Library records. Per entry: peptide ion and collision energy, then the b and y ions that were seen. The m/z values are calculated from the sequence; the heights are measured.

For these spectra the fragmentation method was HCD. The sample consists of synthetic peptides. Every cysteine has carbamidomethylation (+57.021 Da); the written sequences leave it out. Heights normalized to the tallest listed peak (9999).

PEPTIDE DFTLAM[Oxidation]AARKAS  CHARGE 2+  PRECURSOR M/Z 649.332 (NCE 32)
821.430/9999 "y8"
364.150/7099 "b3"
263.103/5800 "b2"
750.393/4599 "y7"
934.514/4099 "y9"
603.357/3999 "y6"
518.284/3899 "y10²⁺"
1035.562/2700 "y10"
596.811/2600 "b11²⁺"
467.761/2300 "y9²⁺"
532.320/1999 "y5"
411.219/1600 "y8²⁺"
591.819/1200 "y11²⁺"
548.271/1100 "b5"
461.283/1000 "y4"
477.234/900 "b4"
993.482/800 "b9"
305.182/600 "y3"
375.700/400 "y7²⁺"
177.087/300 "y2"
1121.577/300 "b10"
106.050/200 "y1"
695.307/200 "b6"

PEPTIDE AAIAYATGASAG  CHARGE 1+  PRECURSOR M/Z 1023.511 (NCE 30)
327.203/9999 "b4"
256.166/8398 "b3"
490.266/6000 "b5"
561.303/4599 "b6"
719.372/3601 "b8"
790.409/2900 "b9"
662.351/2700 "b7"
463.215/2400 "y6"
534.252/1600 "y7"
147.076/1500 "y2"
234.108/1100 "y3"
697.315/1000 "y8"
877.441/1000 "b10"

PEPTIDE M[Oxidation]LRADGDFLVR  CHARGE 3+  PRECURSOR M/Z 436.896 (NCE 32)
387.271/9999 "y3"
274.187/8798 "y2"
534.340/6098 "y4"
175.119/5400 "y1"
775.340/4099 "b7"
706.388/2199 "y6"
581.322/1899 "y10²⁺"
524.780/1600 "y9²⁺"
603.292/900 "b5"
649.367/900 "y5"
660.313/700 "b6"
922.409/700 "b8"
388.174/500 "b7²⁺"
194.139/400 "y3²⁺"
267.674/400 "y4²⁺"
892.452/400 "y8"
417.228/300 "b3"
821.415/300 "y7"
302.150/200 "b5²⁺"
488.265/200 "b4"
209.118/100 "b3²⁺"

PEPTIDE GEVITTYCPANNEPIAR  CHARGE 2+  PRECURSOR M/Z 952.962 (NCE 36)
981.511/9999 "y9"
286.140/7402 "b3"
456.293/7299 "y4"
187.071/6498 "b2"
1141.542/5200 "y10"
1304.605/2900 "y11"
1506.701/2300 "y13"
1405.653/2199 "y12"
175.119/2099 "y1"
699.378/1000 "y6"
246.156/900 "y2"
585.336/900 "y5"
813.421/900 "y7"
884.458/900 "y8"
399.224/600 "b4"
491.259/400 "y9²⁺"
500.271/400 "b5"
571.275/300 "y10²⁺"
1619.785/300 "y14"
601.319/200 "b6"
359.240/100 "y3"

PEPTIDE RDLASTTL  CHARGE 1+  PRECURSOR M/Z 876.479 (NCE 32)
272.135/9999 "b2"
745.384/5297 "b7"
456.257/5200 "b4"
644.336/4299 "b6"
543.289/3601 "b5"
385.219/2600 "b3"

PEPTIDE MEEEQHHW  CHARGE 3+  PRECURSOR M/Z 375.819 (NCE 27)
342.156/9999 "y2"
205.097/9311 "y1"
497.704/8276 "y7²⁺"
479.215/7240 "y3"
736.316/5170 "y5"
433.183/3794 "y6²⁺"
304.140/3447 "y4²⁺"
607.274/3103 "y4"
261.090/2069 "b2"